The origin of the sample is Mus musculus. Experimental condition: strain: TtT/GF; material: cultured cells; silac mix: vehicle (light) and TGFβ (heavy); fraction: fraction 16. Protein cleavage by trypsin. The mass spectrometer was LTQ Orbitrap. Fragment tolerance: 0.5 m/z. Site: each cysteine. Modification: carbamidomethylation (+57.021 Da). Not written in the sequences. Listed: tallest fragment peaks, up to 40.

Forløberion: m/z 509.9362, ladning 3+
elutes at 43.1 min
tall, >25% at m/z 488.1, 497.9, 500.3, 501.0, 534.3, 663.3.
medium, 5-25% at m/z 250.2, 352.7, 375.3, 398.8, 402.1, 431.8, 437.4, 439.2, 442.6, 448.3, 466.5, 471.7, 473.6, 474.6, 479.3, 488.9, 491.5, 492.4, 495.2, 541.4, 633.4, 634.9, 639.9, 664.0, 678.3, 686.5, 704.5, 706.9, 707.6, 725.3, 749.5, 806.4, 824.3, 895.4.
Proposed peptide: DSGGSHALVAVFHPK[Label:13C(6)]
Assignment confidence: secure, 99%
Mods: a heavy SILAC label on K15 | Error: -4.5 ppm | Share of listed intensity explained: 54% | Bond coverage: 8 of 14 | Neutral mass: 1526.787 Da
Assignments: 250.2 y2, 352.7 y6(2+), 402.1 y7(2+), 439.2 b10-18(2+), 448.3 b10(2+), 471.7 y14(3+), 497.9 b11(2+), 534.3 y4, 633.4 y5, 634.9 y12(2+), 639.9 b13(2+), 663.3 y13(2+), 686.5 y6-18, 704.5 y6, 706.9 y14(2+), 725.3 b8, 806.4 b9-18, 824.3 b9, 895.4 b10